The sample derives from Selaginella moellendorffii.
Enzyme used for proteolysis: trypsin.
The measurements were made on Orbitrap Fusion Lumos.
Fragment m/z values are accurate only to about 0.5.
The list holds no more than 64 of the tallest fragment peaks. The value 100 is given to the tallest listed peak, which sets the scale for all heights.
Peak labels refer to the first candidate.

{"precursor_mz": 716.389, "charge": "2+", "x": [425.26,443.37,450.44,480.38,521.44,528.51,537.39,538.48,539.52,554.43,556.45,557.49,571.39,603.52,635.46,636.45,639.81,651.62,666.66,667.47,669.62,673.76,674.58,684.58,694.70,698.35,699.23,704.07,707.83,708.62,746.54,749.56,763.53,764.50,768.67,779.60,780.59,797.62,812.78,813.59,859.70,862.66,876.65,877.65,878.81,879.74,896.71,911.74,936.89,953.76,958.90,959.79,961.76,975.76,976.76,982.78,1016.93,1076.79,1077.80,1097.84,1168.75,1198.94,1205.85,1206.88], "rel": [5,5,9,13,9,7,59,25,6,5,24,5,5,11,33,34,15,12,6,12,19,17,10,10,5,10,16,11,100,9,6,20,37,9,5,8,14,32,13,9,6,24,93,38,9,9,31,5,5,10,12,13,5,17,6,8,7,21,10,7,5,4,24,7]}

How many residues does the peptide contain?
13 residues.

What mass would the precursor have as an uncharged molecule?
Applying (m/z − 1.00728) × 2 yields 1430.763 Da.

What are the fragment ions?
y4 450.44, y5 521.44, a5 528.51, b5 556.45, b5+i 557.49, y11²⁺ 603.52, y6 635.46, b6-H2O 651.62, b6 669.62, precursor-H2O²⁺ 707.83, y7-NH3 746.54, y7 763.53, y7+i 764.50, b7-H2O 779.60, b7-NH3 780.59, b7 797.62, y8-NH3 859.70, y8 876.65, y8+i 877.65, b8 911.74, y9 975.76, y9+i 976.76, b9 982.78, y10 1076.79, y10+i 1077.80, b10 1097.84, b11 1198.94, y11 1205.85, y11+i 1206.88

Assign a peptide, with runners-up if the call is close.
LLETVLQNADTSK [almost certain]

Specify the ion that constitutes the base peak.
The peak at m/z 707.83 comes from precursor-H2O²⁺, that is, the whole peptide after loss of water.

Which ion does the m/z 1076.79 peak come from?
mz=1076.79; ion=y10; description=the last 10 residues (TVLQNADTSK), charge 1+